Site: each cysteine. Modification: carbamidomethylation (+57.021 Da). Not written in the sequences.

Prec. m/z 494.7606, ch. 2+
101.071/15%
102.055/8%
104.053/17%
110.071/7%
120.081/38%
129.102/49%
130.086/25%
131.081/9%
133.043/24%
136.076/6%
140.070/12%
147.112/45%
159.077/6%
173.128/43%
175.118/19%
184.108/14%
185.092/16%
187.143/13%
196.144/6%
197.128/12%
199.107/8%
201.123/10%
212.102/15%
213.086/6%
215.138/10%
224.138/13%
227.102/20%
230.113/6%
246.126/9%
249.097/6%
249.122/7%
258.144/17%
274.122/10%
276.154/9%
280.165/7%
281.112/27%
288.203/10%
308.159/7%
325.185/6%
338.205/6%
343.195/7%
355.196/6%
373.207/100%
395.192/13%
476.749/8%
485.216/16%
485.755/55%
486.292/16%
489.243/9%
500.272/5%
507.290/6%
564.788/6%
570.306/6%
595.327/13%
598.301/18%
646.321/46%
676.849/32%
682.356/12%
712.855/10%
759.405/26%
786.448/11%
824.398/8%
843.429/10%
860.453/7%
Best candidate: QTICLPEK
ID confidence: 99%
Modifications: only the fixed ones; Formula: C42H73N11O14S; Monoisotopic mass: 987.5059 Da; Error: +0.7 ppm; Intensity explained: 60%; Bonds covered: 7 of 7; Neutral mass: 987.507 Da; Order not fixed by the main ion series: none
Fragment assignments:
101.071/15% "a1"
102.055/8% "imm E"
104.053/17% "?"
110.071/7% "?"
120.081/38% "?"
129.102/49% "y1-H2O"
130.086/25% "y1-NH3"
131.081/9% "?"
133.043/24% "imm C(cam)"
136.076/6% "?"
140.070/12% "?"
147.112/45% "y1"
159.077/6% "?"
173.128/43% "?"
175.118/19% "?"
184.108/14% "?"
185.092/16% "?"
187.143/13% "internal TI-CO"
196.144/6% "?"
197.128/12% "internal TI-H2O"
199.107/8% "internal PE-CO"
201.123/10% "?"
212.102/15% "b2-H2O"
213.086/6% "b2-NH3"
215.138/10% "internal TI"
224.138/13% "?"
227.102/20% "internal PE"
230.113/6% "b2"
246.126/9% "internal IC-CO"
249.097/6% "?"
249.122/7% "?"
258.144/17% "y2-H2O"
274.122/10% "internal IC"
276.154/9% "y2"
280.165/7% "?"
281.112/27% "?"
288.203/10% "?"
308.159/7% "?"
325.185/6% "b3-H2O"
338.205/6% "?"
343.195/7% "b3"
355.196/6% "y3-H2O"
373.207/100% "y3"
395.192/13% "?"
476.749/8% "?"
485.216/16% "b4-H2O"
485.755/55% "precursor-H2O++"
486.292/16% "y4"
489.243/9% "?"
500.272/5% "?"
507.290/6% "?"
564.788/6% "?"
570.306/6% "?"
595.327/13% "?"
598.301/18% "b5-H2O"
646.321/46% "y5"
676.849/32% "?"
682.356/12% "?"
712.855/10% "?"
759.405/26% "y6"
786.448/11% "?"
824.398/8% "b7-H2O"
843.429/10% "y7-NH3"
860.453/7% "y7"

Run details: Sample from Homo sapiens. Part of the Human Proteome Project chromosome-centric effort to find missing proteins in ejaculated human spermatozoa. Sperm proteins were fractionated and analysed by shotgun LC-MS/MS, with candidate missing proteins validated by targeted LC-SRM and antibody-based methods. Sample details: material: ejaculated spermatozoa. Digestion protease: trypsin. The peptide ions were fragmented by HCD.